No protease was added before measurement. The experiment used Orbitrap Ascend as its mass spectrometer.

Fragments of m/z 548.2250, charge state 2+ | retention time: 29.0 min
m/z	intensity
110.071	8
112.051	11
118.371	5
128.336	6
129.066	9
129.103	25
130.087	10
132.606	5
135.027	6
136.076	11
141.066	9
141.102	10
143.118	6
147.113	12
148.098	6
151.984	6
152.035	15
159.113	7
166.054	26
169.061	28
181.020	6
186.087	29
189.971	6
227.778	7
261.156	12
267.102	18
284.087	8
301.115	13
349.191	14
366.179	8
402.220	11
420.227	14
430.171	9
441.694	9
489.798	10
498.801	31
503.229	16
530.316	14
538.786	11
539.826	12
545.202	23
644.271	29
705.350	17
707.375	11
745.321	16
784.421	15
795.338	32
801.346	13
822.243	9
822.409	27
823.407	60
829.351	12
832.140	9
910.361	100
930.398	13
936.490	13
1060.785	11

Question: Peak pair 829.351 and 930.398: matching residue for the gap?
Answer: Difference 101.047, in line with threonine (T) (residue mass 101.048).

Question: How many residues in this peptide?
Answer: Number of residues: 9.

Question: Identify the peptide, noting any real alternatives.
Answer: GQDYEHVTM[Oxidation] [99%]

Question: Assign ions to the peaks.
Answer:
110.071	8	immonium H
112.051	11	?
118.371	5	?
128.336	6	?
129.066	9	?
129.103	25	?
130.087	10	?
132.606	5	?
135.027	6	?
136.076	11	immonium Y
141.066	9	?
141.102	10	?
143.118	6	?
147.113	12	?
148.098	6	?
151.984	6	?
152.035	15	?
159.113	7	?
166.054	26	y1
169.061	28	b2-NH3
181.020	6	?
186.087	29	b2
189.971	6	?
227.778	7	?
261.156	12	?
267.102	18	y2
284.087	8	b3-NH3
301.115	13	b3
349.191	14	?
366.179	8	internal EHV
402.220	11	?
420.227	14	?
430.171	9	internal YEH
441.694	9	?
489.798	10	?
498.801	31	?
503.229	16	y4
530.316	14	?
538.786	11	?
539.826	12	?
545.202	23	internal DYEH
644.271	29	?
705.350	17	?
707.375	11	?
745.321	16	?
784.421	15	?
795.338	32	y6
801.346	13	?
822.243	9	?
822.409	27	?
823.407	60	?
829.351	12	b7
832.140	9	?
910.361	100	y7
930.398	13	b8
936.490	13	?
1060.785	11	?